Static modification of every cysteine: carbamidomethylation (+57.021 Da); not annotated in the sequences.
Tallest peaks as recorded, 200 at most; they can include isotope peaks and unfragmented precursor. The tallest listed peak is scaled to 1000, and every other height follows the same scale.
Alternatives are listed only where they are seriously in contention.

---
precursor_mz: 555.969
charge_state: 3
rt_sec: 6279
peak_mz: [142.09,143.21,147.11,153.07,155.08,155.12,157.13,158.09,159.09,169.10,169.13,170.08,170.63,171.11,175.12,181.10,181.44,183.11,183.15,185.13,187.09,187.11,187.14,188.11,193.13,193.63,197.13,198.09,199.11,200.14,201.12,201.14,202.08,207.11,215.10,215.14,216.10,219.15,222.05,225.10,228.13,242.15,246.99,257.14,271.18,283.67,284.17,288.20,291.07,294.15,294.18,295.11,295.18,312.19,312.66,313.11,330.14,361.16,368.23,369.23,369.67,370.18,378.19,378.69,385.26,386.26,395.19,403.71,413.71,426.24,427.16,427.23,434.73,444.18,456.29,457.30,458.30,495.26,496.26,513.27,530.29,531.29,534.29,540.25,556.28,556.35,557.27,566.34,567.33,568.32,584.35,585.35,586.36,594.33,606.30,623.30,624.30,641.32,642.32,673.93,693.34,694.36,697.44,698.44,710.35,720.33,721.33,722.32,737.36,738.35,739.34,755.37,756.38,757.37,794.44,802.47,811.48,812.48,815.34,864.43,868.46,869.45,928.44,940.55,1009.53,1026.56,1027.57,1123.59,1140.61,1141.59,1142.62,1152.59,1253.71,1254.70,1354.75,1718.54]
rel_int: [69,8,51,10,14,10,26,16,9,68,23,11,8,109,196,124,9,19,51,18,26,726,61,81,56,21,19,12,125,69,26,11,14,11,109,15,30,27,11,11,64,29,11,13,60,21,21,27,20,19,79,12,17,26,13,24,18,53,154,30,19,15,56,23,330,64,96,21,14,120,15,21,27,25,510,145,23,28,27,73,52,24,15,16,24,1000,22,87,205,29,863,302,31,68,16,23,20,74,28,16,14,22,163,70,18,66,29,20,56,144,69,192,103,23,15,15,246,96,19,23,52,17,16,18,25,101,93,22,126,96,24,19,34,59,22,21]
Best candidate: DVPTINSQNIQAPLR
Confidence in the match: 0.99
PTMs: none | Molecular formula: C71H120N22O24 | Calculated monoisotopic mass: 1664.8846 Da | Share of listed intensity explained: 64% | Bonds covered: 11 of 14 | Protein match: Lipoprotein (B9G79_11555, A0A1Z3N9P6) | Location: 28-42 | Species: Bdellovibrio bacteriovorus | Neutral mass: 1664.885 Da
Fragment assignments: y5 at 584.35, a2 at 187.11, y4 at 456.29, y3 at 385.26, y5 M+1 at 585.35, y7 at 811.48, y5-NH3 at 567.33, y1 at 175.12, y6 at 697.44, y3-NH3 at 368.23, y4 M+1 at 457.30, y10 at 1140.61, int(PT) at 199.11, int(PT-H2O) at 181.10, int(PTIN) at 426.24, b2 at 215.10, int(PT-CO) at 171.11, y9 at 1026.56, b4-H2O at 395.19, y7 M+1 at 812.48, y9 M+1 at 1027.57, a2 M+1 at 188.11, int(PTI-H2O) at 294.18, int(PTINS) at 513.27, y6 M+1 at 698.44, int(IN-CO) at 200.14, int(AP) at 169.10, int(IN) at 228.13, y3 M+1 at 386.26, int(TI-CO) at 187.14, y2-NH3 at 271.18, y3 2+ at 193.13, y5 M+2 at 586.36, y3-NH3 M+1 at 369.23, int(SQ) at 216.10, int(IQ) at 242.15, y2 at 288.20, int(PTI) at 312.19, int(NSQN) at 444.18, y9-NH3 at 1009.53, y4 M+2 at 458.30, b6-NH3 at 623.30, int(VP-CO) at 169.13, y12 at 1354.75, y10-NH3 at 1123.59, int(NIQA) at 427.23, y5-NH3 2+ at 284.17, y3 2+ M+1 at 193.63, b3-H2O at 294.15, int(VP) at 197.13, int(NSQ) at 330.14, int(PTI-H2O) M+1 at 295.18, y1-NH3 at 158.09, y7-NH3 at 794.44, int(TI) at 215.14, int(NS) at 202.08, int(SQ-H2O) at 198.09, int(IN-CO) M+1 at 201.14

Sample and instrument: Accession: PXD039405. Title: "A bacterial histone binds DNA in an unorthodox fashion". The sample: organism: Bdellovibrio bacteriovorus; material: cells; extract: whole cell extract; method: Q Exactive, HCD, 120 min gradient. Proteins were subjected to digestion with trypsin. Acquired with HCD fragmentation.